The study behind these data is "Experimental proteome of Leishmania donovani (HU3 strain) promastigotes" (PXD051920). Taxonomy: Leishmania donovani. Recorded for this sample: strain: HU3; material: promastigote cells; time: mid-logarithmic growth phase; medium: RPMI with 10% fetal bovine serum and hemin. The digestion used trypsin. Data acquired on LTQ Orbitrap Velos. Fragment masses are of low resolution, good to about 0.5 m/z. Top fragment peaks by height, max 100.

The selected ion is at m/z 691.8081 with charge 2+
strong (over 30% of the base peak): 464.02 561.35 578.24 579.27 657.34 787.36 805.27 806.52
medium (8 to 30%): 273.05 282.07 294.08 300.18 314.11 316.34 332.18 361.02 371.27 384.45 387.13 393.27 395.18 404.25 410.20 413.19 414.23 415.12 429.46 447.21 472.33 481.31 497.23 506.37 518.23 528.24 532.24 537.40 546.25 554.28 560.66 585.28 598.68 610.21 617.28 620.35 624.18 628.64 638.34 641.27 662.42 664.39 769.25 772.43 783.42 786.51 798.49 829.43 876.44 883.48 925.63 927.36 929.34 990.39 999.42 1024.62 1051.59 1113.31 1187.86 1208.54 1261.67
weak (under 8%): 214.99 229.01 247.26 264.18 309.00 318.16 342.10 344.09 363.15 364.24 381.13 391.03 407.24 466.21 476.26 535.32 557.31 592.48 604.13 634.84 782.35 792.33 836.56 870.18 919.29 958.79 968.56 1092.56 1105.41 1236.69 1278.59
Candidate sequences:
1. DYNNAIIDC[Carbamidomethyl]ER 99%
Modified residues: carbamidomethylation on C9 | Molecular formula: C56H87N17O22S | Theoretical neutral mass: 1381.5932 Da | Precursor error: +6.1 ppm | From protein: Small glutamine-rich tetratricopeptide repeat protein, putative (CGC20_6465, A0A3S7X3N8) | Organism: Leishmania donovani | Measured neutral mass: 1381.602 Da
Fragment matches: y3 464.02, y4 579.27, y6 805.27, y7 876.44, y8 990.39, b3 393.27, b5 578.24, b8 919.29, b10 1208.54, y3-NH3 447.21, b7-NH3 or y6-H2O 787.36